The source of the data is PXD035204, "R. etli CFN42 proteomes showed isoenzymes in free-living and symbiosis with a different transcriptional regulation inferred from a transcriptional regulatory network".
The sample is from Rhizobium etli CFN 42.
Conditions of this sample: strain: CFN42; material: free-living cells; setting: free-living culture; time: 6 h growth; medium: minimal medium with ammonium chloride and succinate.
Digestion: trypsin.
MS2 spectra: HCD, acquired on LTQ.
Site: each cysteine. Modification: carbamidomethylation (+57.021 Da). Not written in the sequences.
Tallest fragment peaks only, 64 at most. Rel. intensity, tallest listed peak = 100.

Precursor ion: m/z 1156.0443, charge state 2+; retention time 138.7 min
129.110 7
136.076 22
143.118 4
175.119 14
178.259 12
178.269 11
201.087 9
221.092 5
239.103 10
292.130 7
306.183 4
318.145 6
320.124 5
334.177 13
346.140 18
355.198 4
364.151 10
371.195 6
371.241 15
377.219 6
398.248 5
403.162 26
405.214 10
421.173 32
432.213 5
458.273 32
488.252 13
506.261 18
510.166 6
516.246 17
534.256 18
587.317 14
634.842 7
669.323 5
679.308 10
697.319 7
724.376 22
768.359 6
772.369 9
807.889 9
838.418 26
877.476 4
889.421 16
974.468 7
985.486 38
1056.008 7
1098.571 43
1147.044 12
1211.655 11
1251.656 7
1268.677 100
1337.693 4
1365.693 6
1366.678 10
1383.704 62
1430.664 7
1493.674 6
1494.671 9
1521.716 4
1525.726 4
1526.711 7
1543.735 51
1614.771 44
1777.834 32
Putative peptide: EAYGIYACN[+0.9840]GILFNHESPVR
Assignment confidence: 0.99
Other candidates: -
Modified residues: deamidation on N9
Formula: C103H151N27O32S
Share of listed intensity explained: 86%
Cleavages seen: 17 of 19
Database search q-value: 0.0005
Source protein: GDP-mannose 4,6-dehydratase (noeL1, Q2KC60)
Protein positions: 172-191
Measured neutral mass: 2310.074 Da
Identified fragments:
- immonium Y, 136.08
- y1, 175.12
- b2, 201.09
- int(YG), 221.09
- int(AYG), 292.13
- int(YGI), 334.18
- b3-H2O, 346.14
- b3, 364.15
- y3, 371.24
- b4-H2O, 403.16
- int(AYGI), 405.21
- b4, 421.17
- y4, 458.27
- a5, 506.26
- int(YACN[+0.9840]), 510.17
- b5-H2O, 516.25
- b5, 534.26
- y5, 587.32
- y11^2, 634.84
- a6, 669.32
- b6-H2O, 679.31
- b6, 697.32
- y6, 724.38
- b7, 768.36
- y13^2, 772.37
- y14^2, 807.89
- y7, 838.42
- y15^2, 889.42
- y17^2, 974.47
- y8, 985.49
- y18^2, 1056.01
- y9, 1098.57
- parent-H2O^2, 1147.04
- y10, 1211.66
- y11-NH3, 1251.66
- y11, 1268.68
- y12-H2O, 1365.69
- y12-NH3, 1366.68
- y12, 1383.70
- y13-H2O, 1525.73
- y13-NH3, 1526.71
- y13, 1543.74
- y14, 1614.77
- y15, 1777.83